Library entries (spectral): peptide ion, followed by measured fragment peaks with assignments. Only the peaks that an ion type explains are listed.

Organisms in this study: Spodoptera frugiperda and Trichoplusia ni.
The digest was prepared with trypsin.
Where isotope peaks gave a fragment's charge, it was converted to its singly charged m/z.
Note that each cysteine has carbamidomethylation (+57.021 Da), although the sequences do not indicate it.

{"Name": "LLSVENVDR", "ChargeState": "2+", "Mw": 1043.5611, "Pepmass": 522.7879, "peakList": {"818.401": [100, "y7"], "199.181": [34, "a2"], "632.300": [19, "y5"], "731.370": [14, "y6"], "227.176": [13, "b2"], "931.487": [12, "y8"], "503.256": [8, "y4"], "175.119": [7, "y1"], "296.199": [3, "b3-H2O"], "159.113": [3, "int SV-CO"], "314.209": [3, "b3"], "298.140": [2, "int SVE-H2O"], "187.108": [2, "int SV"], "316.151": [2, "int SVE"], "215.103": [2, "int VD"], "800.391": [2, "y7-H2O"], "801.373": [1, "y7-NH3"], "614.291": [1, "y5-H2O"], "389.214": [1, "y3"]}}
Conf.: near certain, 99%

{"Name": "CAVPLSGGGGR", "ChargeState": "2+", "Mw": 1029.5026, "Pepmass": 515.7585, "peakList": {"700.374": [100, "y8"], "232.076": [30, "b2"], "331.144": [18, "b3"], "204.081": [13, "a2"], "490.238": [9, "y6"], "799.447": [5, "y9"], "175.119": [5, "y1"], "303.149": [5, "a3"], "603.320": [3, "y7"], "201.124": [1, "int LS"]}}
Conf.: near certain, 99%